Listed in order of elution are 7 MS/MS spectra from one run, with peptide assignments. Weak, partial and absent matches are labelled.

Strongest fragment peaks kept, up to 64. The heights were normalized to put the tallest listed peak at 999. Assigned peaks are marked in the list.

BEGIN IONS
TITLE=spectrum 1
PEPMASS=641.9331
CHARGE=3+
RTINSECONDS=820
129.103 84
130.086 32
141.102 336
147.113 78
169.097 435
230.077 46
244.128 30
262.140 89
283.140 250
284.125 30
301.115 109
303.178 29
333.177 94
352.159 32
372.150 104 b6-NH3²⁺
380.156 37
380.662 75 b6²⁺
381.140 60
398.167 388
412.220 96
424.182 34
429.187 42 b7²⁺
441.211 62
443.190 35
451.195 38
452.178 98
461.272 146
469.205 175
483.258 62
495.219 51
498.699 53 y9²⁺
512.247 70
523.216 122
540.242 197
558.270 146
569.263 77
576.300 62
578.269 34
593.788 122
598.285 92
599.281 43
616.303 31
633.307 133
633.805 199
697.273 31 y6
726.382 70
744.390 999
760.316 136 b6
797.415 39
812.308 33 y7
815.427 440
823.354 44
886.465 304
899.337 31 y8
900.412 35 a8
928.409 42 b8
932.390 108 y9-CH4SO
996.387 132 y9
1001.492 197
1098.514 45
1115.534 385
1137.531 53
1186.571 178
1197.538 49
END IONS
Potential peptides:
1. SRQC(+57.02)NNPAPSN(+0.98)GGM(+15.99)TC(+57.02)R | high
Error: -0.4 ppm
Cleavages seen: 6 of 16
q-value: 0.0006
Order not shown by the fragments: S1-N6, G12-R17

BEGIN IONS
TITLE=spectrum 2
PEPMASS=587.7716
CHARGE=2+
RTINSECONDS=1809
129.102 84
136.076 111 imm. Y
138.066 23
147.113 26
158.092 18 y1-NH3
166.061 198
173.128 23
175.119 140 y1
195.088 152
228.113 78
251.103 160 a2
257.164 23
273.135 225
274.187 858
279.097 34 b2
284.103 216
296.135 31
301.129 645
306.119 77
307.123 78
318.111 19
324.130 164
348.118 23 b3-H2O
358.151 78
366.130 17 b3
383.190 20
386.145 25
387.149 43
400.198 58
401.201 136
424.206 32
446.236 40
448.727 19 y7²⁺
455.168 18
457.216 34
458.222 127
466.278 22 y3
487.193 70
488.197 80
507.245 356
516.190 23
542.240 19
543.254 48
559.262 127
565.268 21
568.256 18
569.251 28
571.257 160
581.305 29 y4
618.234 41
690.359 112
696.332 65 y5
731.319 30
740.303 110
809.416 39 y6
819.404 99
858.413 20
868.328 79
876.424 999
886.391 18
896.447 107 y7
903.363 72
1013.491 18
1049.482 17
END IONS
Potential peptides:
1. DYSLDDYKR | high
Error: -1.3 ppm
Cleavages seen: 6 of 8
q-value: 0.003
Order not shown by the fragments: D1-Y2, Y7-K8

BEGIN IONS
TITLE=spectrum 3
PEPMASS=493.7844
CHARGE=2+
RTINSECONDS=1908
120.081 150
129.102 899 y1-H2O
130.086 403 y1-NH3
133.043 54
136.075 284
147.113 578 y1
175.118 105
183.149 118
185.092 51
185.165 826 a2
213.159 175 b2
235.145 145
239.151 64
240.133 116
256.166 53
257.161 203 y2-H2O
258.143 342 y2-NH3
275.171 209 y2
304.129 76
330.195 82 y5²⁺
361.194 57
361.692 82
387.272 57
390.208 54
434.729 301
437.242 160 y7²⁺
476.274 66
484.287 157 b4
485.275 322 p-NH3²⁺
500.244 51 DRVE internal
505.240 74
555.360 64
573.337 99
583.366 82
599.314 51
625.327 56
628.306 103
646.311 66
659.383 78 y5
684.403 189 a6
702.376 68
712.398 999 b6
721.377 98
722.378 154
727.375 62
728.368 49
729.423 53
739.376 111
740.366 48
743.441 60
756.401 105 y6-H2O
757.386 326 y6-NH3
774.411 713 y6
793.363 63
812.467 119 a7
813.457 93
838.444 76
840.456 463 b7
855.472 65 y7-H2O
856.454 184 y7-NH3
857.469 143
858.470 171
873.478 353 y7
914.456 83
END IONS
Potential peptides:
1. LVDRVEQK | very high
Error: -1.4 ppm
Cleavages seen: 6 of 7
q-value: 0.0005
Order not shown by the fragments: V5-E6

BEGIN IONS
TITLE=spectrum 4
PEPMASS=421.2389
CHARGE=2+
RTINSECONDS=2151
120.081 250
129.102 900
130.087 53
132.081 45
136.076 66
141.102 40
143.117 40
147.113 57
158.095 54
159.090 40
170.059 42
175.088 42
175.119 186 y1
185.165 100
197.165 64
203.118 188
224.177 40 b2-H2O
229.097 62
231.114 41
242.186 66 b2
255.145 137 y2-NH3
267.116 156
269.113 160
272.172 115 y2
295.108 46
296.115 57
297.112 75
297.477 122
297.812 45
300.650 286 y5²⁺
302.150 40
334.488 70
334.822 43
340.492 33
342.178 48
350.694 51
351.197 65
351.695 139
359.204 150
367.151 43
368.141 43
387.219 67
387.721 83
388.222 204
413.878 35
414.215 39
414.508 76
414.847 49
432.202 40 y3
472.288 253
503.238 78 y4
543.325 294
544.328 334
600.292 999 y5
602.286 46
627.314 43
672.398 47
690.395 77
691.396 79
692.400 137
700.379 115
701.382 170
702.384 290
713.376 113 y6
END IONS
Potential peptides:
1. KLPAC(+57.02)PR | very high
Error: -0.9 ppm
Cleavages seen: 6 of 6
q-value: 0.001
Order not shown by the fragments: none

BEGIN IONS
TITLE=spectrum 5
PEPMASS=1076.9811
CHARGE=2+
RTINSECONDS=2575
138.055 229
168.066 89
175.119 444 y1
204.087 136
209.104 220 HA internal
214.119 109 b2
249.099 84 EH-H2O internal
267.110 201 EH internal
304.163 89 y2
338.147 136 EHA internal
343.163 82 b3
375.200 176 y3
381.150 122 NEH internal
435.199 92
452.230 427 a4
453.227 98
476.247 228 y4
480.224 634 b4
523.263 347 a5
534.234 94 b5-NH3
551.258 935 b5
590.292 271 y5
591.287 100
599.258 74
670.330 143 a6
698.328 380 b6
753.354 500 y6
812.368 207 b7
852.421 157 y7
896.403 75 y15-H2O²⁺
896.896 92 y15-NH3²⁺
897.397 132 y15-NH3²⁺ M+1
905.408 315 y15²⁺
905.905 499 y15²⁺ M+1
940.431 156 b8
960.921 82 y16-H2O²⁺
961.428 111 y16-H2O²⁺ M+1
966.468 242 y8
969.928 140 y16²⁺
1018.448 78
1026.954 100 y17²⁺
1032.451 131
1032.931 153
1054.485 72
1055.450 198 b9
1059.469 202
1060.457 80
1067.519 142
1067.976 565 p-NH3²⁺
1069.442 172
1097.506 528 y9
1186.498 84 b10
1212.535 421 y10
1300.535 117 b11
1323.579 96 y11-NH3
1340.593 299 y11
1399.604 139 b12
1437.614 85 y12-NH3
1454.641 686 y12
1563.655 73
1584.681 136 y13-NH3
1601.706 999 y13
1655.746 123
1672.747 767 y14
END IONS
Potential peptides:
1. VNEHAFNQDMNVYNTAER as its M+1 isotope | very high
Cleavages seen: 17 of 17
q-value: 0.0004
Order not shown by the fragments: none

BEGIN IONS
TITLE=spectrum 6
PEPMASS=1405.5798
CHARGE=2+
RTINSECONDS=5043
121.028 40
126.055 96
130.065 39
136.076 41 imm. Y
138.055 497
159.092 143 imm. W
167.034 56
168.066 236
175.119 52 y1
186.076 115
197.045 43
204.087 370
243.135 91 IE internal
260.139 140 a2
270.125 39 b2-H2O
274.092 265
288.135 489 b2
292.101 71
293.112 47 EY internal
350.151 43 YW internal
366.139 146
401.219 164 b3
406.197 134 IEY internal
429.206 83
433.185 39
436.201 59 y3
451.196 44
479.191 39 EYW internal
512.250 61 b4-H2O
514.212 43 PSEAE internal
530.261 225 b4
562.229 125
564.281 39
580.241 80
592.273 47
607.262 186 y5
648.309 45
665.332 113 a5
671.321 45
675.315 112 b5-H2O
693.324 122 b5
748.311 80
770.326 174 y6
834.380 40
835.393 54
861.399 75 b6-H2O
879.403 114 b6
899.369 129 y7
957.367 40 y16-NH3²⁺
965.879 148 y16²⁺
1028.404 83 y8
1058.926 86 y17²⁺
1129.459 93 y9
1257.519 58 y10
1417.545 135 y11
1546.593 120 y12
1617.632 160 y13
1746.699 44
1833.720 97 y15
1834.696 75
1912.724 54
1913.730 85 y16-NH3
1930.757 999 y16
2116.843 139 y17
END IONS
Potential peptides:
1. TWIEYWPSEAEC(+57.02)QTEEYGNTC(+57.02)R as its M+1 isotope | very high
Cleavages seen: 17 of 21
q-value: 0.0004
Order not shown by the fragments: T1-W2, S8-E9, G18-N19, T20-C21

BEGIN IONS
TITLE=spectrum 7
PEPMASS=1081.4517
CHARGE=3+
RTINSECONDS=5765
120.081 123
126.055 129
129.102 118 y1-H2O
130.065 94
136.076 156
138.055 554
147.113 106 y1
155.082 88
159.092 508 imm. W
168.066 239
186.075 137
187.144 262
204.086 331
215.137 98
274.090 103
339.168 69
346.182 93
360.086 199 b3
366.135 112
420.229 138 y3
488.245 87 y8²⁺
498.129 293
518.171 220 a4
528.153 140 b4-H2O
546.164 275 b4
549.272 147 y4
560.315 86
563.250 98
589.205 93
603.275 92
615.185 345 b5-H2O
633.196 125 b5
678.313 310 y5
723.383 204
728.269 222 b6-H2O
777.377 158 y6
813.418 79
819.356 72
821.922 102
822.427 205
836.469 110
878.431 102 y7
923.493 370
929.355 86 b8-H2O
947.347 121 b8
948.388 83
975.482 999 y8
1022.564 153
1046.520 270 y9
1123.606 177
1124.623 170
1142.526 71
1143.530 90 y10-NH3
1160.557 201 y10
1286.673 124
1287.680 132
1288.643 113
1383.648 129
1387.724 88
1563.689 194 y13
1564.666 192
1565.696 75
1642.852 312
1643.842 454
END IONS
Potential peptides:
1. C(+39.99)DTWSINSMGADGTTVDC(+57.02)QNAPTVEEC(+57.02)LK | moderate

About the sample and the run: The sample originates from Dicentrarchus labrax. Proteins were digested with trypsin. What were the spectra measured on? Orbitrap Exploris 480.